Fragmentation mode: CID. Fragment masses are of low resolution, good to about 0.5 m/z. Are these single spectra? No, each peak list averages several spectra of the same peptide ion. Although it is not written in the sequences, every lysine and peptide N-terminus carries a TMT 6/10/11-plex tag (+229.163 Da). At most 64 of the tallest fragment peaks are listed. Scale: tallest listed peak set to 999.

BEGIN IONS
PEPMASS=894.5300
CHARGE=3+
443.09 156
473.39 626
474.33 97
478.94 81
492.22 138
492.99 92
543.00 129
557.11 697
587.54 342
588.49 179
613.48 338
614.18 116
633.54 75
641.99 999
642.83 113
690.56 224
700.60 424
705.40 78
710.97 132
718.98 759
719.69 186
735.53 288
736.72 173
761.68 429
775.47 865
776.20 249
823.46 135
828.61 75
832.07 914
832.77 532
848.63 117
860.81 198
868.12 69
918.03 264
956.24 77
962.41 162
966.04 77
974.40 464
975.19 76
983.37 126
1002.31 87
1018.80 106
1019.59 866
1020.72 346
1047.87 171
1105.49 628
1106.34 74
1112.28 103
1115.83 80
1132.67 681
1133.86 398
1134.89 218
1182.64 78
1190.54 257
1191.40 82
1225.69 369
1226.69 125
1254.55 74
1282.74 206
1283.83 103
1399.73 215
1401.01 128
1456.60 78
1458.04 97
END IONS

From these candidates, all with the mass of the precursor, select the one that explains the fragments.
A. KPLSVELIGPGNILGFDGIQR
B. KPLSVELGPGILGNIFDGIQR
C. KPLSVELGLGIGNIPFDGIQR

B

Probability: 99%
Ion assignments:
473.39  y4
735.53  y6
848.63  y7
962.41  y8
1019.59  y9
1132.67  y10
1399.73  y13
700.60  y13^2+
1456.60  y14
587.54  b1
443.09  b4^2+
557.11  b6^2+
1225.69  b7
613.48  b7^2+
1282.74  b8
641.99  b8^2+
690.56  b9^2+
718.98  b10^2+
775.47  b11^2+
832.07  b12^2+
860.81  b13^2+
918.03  b14^2+
974.40  b15^2+
1047.87  b16^2+
1105.49  b17^2+
1190.54  b19^2+
1254.55  b20^2+
474.33  y4 iso1
736.72  y6 iso1
1020.72  y9 iso1
1226.69  b7 iso1
1283.83  b8 iso1